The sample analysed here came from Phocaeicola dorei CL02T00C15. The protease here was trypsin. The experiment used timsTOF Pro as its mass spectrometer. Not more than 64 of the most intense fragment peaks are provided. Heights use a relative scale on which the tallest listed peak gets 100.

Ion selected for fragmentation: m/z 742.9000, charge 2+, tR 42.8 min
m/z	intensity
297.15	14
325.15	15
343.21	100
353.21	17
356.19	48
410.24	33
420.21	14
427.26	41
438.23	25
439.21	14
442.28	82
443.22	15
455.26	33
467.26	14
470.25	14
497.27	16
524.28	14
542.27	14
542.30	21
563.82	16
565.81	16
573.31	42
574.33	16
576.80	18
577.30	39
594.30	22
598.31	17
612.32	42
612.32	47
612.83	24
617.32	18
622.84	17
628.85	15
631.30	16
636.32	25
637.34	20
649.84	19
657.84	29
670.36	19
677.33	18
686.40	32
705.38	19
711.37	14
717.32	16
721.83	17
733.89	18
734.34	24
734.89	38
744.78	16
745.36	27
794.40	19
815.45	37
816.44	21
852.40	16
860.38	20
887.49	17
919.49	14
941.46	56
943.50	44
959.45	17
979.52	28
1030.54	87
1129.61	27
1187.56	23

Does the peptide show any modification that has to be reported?
No.

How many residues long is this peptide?
Length: 15 residues.

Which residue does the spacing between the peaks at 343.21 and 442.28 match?
The distance between the peaks is 99.07, which fits the residue mass of valine (V), 99.07.

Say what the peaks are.
ion	m/z
y3 +PAR	343.21
y4 +V	442.28
y5 +M	573.31
y6 +L	686.40
y7 +E	815.45
y9 +GA	943.50
y10 +S	1030.54
y11 +V	1129.61
y13^2 +GQ	657.84
b4	356.19
b5 +V	455.26
b6 +S	542.30
b8 +GA	670.36
y14-H2O^2	705.38
b5-NH3	438.23
b6-H2O	524.28
precursor-H2O^2	733.89

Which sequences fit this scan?
GLGQVSGAELMVPAR
Assignment confidence: 99%

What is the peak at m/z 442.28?
That's y4 at m/z 442.28, in other words the last 4 residues (VPAR), charge 1+.

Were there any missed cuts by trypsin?
There are none.

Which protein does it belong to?
Type I pullulanase (pulA, A0A6L3J4Y2), residues 643 to 657.